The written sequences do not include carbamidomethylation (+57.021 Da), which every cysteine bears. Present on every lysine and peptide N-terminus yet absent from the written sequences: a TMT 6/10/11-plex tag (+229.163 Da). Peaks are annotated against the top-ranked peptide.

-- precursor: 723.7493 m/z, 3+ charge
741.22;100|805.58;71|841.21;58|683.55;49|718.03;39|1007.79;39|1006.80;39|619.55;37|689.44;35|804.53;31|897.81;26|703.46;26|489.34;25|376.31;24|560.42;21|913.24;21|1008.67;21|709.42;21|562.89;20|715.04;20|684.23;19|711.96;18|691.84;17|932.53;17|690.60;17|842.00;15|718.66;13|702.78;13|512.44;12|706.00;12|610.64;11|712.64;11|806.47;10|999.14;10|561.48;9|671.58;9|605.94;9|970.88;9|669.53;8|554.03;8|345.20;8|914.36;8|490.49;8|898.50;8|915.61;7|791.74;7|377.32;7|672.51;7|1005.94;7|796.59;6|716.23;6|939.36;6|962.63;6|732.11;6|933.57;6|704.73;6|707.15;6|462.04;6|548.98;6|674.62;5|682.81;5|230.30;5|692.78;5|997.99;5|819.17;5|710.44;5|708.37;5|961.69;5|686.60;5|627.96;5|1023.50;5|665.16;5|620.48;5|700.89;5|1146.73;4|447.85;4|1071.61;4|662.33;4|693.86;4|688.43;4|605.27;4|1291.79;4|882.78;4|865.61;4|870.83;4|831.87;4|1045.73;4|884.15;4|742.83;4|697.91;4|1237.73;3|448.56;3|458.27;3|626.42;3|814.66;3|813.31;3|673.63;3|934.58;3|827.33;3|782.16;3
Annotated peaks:
ion	m/z
b(9)²⁺	741.22
b(10)²⁺	805.58
b(11)²⁺	841.21
b(8)²⁺	683.55
parent-H2O³⁺	718.03
b(7)²⁺	619.55
y(4)	689.44
y(5)	804.53
b(12)²⁺	897.81
y(2)	489.34
y(1)	376.31
y(3)	560.42
y(12)²⁺	913.24
b(6)²⁺	562.89
y(6)	932.53
y(4)+i	690.60
b(5)²⁺	512.44
y(10)²⁺	706.00
y(3)+i	561.48
b(6)-H2O²⁺	554.03
b(1)	345.20
y(2)+i	490.49
y(1)+i	377.32
y(6)+i	933.57
y(8)	1146.73
y(7)	1045.73
b(7)	1237.73
Peptide candidates:
- DKGYTTLQDEAIK (confidence 0.99)
Modified residues: only the fixed ones | Mass error: -1.7 ppm | Explained intensity: 53% | Cleavages seen: 10 of 12 | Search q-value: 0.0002 | Source protein: Unconventional myosin-X (MYO10, Q9HD67) | Residues: 1559-1571 | Precursor neutral mass: 2168.226 Da | Order not fixed by the main ion series: K2-G3, Y4-T5

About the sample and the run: Species sampled: Homo sapiens. The proteins had been digested by trypsin. MS instrument: Orbitrap Fusion Lumos | fragmentation: CID. MS2 resolution: low (0.5 m/z tolerance).